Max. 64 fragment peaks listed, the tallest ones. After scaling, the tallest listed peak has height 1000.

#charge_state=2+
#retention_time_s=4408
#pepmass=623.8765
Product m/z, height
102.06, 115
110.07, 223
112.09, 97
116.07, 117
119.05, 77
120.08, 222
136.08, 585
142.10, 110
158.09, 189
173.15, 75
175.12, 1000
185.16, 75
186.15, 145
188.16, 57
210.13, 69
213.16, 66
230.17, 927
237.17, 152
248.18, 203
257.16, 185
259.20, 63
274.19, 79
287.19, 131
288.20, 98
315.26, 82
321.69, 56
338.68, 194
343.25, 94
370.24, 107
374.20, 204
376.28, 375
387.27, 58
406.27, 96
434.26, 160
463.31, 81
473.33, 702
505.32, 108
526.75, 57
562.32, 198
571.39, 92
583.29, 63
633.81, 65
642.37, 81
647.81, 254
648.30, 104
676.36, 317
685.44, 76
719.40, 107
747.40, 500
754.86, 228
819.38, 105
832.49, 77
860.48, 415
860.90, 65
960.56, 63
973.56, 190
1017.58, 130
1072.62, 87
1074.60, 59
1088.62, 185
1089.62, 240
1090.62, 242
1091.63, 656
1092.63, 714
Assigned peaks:
112.09 → imm(R-NH3)
120.08 → imm(F)
158.09 → y1-NH3
175.12 → y1
230.17 → whole tag
257.16 → y2-NH3
259.20 → a1
274.19 → y2
287.19 → b1
370.24 → y3-NH3
387.27 → y3
406.27 → a2
434.26 → b2
562.32 → b3
571.39 → y5
676.36 → b4
719.40 → a5
747.40 → b5
832.49 → a6
860.48 → b6
960.56 → y8
973.56 → b7
Best match: (+229.16)-GFQNALLVR
Confidence: weak
Not ruled out: (+229.16)-GFQNALIVR, weak
Neutral mass: 1245.738 Da

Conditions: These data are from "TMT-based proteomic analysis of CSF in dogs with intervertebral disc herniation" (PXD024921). In terms of species, the sample is from Canis lupus familiaris. Sample conditions: material: cerebrospinal fluid; multiplexed groups: intervertebral disc herniation and healthy control, with pooled internal standard. The enzyme used for digestion was trypsin. Data acquired on Q Exactive Plus.